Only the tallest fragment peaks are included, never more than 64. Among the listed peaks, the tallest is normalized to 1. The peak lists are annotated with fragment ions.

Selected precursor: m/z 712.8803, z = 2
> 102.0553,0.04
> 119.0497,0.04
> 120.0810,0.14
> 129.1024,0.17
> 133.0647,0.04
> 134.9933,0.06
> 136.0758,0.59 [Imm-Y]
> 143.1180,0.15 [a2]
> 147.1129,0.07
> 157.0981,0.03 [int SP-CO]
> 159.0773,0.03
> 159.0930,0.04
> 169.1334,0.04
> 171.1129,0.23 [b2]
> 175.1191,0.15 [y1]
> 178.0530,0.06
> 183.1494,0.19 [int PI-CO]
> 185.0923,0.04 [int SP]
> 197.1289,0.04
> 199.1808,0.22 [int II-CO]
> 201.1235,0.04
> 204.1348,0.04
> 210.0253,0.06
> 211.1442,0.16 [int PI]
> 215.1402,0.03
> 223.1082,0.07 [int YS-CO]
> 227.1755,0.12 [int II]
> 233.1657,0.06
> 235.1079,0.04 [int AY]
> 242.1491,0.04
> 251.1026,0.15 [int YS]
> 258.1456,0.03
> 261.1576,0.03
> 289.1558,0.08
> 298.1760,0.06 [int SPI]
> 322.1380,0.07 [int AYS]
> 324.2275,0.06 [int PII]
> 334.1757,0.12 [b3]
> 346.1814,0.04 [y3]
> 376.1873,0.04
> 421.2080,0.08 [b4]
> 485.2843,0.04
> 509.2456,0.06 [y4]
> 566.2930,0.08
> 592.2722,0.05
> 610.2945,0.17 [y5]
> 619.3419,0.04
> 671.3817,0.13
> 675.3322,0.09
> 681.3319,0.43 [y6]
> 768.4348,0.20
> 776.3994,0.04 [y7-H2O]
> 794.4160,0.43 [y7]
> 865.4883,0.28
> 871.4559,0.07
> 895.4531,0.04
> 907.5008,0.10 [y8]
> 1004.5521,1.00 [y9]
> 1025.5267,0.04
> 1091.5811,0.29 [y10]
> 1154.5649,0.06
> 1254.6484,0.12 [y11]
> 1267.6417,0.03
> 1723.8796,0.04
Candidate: VAYSPIIATYGNR, probability 99%
Elemental formula: C65H101N17O19; Monoisotopic mass: 1423.7460 Da; Error: +0.1 ppm; Matched intensity: 68%; Protein's organism: Saccharomyces cerevisiae; Residues the ladder does not order: V1-A2, G11-N12

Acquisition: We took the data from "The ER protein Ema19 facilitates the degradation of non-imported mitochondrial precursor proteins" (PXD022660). The study covers Chlamydomonas reinhardtii and Saccharomyces cerevisiae. Recorded for this sample: material: cell lysate; medium: full medium with 2% glucose; extract: GFP-Trap co-immunoprecipitation, on-bead tryptic digest. Enzyme used for proteolysis: trypsin. Source instrument: Q Exactive HF. Fragment peaks have been charge-reduced to 1+ wherever their charge could be determined.